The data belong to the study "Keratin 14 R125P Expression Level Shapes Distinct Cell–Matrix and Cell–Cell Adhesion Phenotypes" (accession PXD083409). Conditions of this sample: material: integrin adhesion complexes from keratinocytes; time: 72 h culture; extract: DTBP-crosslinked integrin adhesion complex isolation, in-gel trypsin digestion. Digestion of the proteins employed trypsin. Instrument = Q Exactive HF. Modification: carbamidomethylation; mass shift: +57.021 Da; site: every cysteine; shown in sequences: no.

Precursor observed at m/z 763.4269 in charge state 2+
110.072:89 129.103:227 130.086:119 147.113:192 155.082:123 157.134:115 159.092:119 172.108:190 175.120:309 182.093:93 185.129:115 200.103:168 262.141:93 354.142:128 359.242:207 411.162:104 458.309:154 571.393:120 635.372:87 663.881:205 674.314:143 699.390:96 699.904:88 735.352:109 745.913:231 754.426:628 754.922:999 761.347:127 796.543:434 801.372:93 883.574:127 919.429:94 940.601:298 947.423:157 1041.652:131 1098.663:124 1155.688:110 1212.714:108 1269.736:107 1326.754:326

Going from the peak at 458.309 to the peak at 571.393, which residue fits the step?
The two peaks differ by 113.084; this matches leucine or isoleucine (L/I), residue mass 113.084.

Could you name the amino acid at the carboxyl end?
Arginine, i.e. R.

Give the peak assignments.
  175.120 y1+
  359.242 y3+
  458.309 y4+
  571.393 y5+
  796.543 y7+
  883.574 y8+
  940.601 y9+
  1041.652 y10+
  1098.663 y11+
  1155.688 y12+
  1212.714 y13+
  1269.736 y14+
  635.372 y14++
  1326.754 y15+
  663.881 y15++
  699.390 y16++
  200.103 b2+
  182.093 b2-H2O+
  354.142 b5-NH3+
  411.162 b6-NH3+
  172.108 a2+
  754.426 parent-H2O++
  754.922 parent-NH3++
  157.134 internal AL-CO
  185.129 internal AL

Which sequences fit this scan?
QAGGGGGTGSPKLVALR
Reliability: high, 99%

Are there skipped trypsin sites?
The enzyme failed to cut after K12, giving a count of 1.

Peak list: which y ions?
y1, y3, y4, y5, y7, y8, y9, y10, y11, y12, y13, y14, y15 and y16.